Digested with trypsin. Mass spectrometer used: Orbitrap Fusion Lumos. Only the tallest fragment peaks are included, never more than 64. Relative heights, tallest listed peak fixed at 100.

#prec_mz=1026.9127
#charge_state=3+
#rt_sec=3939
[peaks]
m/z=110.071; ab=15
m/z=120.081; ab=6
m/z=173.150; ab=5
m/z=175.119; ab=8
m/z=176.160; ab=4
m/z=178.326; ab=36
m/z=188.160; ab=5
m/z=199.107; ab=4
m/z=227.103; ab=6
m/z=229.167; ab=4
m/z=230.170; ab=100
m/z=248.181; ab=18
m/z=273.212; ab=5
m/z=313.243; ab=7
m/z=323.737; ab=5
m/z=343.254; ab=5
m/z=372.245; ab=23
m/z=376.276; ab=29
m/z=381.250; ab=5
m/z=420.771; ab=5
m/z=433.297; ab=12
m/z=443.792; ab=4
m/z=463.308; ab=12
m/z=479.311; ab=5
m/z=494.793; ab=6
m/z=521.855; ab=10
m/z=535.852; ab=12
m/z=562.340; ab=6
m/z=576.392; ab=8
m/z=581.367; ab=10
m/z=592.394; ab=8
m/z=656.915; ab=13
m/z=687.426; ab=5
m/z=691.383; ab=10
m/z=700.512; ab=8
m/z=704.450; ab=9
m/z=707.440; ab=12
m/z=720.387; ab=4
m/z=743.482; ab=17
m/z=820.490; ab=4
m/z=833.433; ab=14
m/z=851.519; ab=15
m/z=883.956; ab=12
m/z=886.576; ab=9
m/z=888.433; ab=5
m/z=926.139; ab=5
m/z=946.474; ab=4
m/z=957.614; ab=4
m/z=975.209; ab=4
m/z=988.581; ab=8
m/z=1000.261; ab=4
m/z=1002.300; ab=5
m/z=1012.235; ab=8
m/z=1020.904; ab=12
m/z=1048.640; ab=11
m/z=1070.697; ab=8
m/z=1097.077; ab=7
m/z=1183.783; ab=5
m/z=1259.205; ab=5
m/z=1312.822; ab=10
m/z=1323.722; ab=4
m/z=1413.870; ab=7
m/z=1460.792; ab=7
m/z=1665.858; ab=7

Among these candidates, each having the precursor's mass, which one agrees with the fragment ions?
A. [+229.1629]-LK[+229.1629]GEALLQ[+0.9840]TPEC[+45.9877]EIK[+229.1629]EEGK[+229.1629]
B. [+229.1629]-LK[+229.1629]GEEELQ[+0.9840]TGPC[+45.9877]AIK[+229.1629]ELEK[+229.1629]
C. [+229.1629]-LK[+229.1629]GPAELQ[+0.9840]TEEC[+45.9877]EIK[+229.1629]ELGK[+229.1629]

Choice A, [+229.1629]-LK[+229.1629]GEALLQ[+0.9840]TPEC[+45.9877]EIK[+229.1629]EEGK[+229.1629]. Counting the matched b and y ions gives 28 for A, 6 for B and 6 for C.

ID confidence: almost certain
Annotation: 230.170: whole tag; 376.276: y1; 833.433: y10 2+; 656.915: b8 2+; 535.852: b6 2+; 1020.904: p-H2O 3+; 707.440: b9 2+; 883.956: y11 2+; 433.297: y2; 1048.640: y5; 581.367: y6 2+; 1312.822: b8; 691.383: y4; 886.576: b4; 592.394: b7 2+; 1070.697: b6; 700.512: b2; 1665.858: y10; 1097.077: y15 2+; 1413.870: b9; 562.340: y3; 479.311: b5 2+; 1183.783: b7; 343.254: b1; 1259.205: b16 2+; 957.614: b5; 443.792: b4 2+; 720.387: y8 2+; 1323.722: b17 2+; 820.490: b11 2+